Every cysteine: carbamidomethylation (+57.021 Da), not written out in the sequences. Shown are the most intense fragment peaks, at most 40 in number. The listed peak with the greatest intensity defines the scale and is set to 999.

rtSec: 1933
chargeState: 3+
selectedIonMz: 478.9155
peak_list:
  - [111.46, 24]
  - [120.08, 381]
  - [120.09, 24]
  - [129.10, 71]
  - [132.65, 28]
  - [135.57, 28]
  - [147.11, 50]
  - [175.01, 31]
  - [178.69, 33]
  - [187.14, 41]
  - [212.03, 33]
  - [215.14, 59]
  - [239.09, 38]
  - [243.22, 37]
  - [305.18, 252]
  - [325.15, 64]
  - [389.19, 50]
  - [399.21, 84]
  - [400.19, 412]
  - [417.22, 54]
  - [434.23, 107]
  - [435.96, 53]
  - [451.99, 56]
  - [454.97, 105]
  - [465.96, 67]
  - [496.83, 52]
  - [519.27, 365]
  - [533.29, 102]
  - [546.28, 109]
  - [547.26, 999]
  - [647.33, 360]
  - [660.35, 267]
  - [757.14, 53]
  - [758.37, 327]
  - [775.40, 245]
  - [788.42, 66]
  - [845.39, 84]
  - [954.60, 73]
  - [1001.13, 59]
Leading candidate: RQN[Deamidated]FLQNVEGTK (0.70) / RQ[Deamidated]NFLQNVEGTK (0.30)
The fragments leave the site open.
From protein: Storkhead-box protein 1 (STOX1, Q6ZVD7)
Location: 959-970
Organism: Homo sapiens
Annotation (best match):
Imm-F	120.08
y1-H2O+	129.10
y1+	147.11
y3+	305.18
b3+	400.19
y4+	434.23
a4+	519.27
y5+	533.29
b4+	547.26
y6+	647.33
b5+	660.35
y7-NH3+	758.37
y7+	775.40
b6+	788.42

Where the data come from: In terms of species, the sample is from Homo sapiens. The protease here was trypsin. Method used for fragmentation: HCD.